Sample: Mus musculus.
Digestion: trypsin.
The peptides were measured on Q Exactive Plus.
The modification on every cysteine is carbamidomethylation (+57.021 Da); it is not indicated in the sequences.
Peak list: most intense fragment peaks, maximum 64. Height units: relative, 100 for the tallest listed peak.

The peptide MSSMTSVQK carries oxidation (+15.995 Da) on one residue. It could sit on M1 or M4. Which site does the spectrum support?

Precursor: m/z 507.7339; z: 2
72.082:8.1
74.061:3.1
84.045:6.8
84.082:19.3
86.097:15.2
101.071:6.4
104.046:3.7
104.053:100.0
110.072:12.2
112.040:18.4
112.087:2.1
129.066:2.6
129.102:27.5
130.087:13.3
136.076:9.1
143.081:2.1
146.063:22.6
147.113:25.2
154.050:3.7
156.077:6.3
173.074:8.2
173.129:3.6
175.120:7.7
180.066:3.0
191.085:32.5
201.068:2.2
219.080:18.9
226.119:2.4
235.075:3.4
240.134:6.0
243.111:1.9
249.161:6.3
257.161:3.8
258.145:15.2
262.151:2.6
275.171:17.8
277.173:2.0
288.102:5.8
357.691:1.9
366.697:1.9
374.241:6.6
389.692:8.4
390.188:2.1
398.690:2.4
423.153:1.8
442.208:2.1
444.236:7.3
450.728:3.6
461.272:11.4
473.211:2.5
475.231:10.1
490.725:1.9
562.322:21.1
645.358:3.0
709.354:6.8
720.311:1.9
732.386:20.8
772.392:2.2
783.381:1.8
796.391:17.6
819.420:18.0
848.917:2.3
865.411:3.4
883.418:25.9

With the modification at M4, the peptide reads MSSM(ox)TSVQK. Evidence: b2 at 219.080, y7 at 796.391 and y8 at 883.418. Fits M4. Does not fit M1.

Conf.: near certain, 99%
Explained peaks:
y1 147.113
y2 275.171
y3 374.241
y4 461.272
y5 562.322
y6 709.354
y7 796.391
y7++ 398.690
y8 883.418
y8++ 442.208
b2 219.080
y1-H2O 129.102
y1-NH3 130.087
y2-H2O 257.161
y2-NH3 258.145
y6-CH4SO 645.358
y7-CH4SO 732.386
y7-CH4SO++ 366.697
y7-H2O++ 389.692
y7-NH3++ 390.188
y8-CH4SO 819.420
y8-H2O 865.411
b2-H2O 201.068
b3-H2O 288.102
a2 191.085
internal-SM(ox) 235.075
internal-SSM(ox)T 423.153
V immonium 72.082
T immonium 74.061
Q-NH3 immonium 84.045
K-NH3 immonium 84.082
Q immonium 101.071
M immonium 104.053